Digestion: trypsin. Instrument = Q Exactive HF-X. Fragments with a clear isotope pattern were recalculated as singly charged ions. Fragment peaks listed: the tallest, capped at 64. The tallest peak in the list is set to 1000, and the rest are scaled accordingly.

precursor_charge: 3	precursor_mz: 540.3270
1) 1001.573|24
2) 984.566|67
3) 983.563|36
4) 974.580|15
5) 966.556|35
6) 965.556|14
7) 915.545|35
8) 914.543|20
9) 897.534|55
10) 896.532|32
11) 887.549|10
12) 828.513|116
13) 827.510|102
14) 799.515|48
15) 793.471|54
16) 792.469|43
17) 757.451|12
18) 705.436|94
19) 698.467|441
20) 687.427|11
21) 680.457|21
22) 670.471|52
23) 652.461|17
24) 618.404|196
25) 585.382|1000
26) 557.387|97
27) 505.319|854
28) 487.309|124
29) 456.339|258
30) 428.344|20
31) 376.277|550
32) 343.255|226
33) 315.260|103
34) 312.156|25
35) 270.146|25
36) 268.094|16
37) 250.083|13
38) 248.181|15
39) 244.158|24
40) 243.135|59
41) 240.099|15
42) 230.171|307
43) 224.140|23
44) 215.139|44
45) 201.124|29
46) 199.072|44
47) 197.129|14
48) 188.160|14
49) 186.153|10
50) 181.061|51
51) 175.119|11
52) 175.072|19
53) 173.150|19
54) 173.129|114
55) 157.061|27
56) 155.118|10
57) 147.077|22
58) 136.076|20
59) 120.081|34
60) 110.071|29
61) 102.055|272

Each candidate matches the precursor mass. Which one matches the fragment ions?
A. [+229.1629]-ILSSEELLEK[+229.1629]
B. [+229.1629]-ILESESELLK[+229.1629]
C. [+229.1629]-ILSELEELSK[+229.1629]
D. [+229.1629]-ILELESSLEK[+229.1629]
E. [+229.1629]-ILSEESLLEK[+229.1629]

Choice D, [+229.1629]-ILELESSLEK[+229.1629]. The counts of b and y ions that match are 6 for A, 4 for B, 5 for C, 12 for D and 6 for E.

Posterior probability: 99%
Explained peaks:
102.055: Imm-E
147.077: int(SS-28)
157.061: int(SS-18)
173.129: int(SL-28)
175.072: int(SS)
201.124: int(SL)
215.139: int(LE-28)
230.171: cleaved tag
243.135: int(LE)
244.158: y2-18^2
315.260: a1
343.255: b1
376.277: y1
428.344: a2
456.339: b2
487.309: y2-18
505.319: y2
557.387: a3
585.382: b3
618.404: y3
670.471: a4
680.457: b4-18
687.427: y4-18
698.467: b4
705.436: y4
792.469: y5
799.515: a5
827.510: b5
896.532: b6-18
914.543: b6
983.563: b7-18
1001.573: b7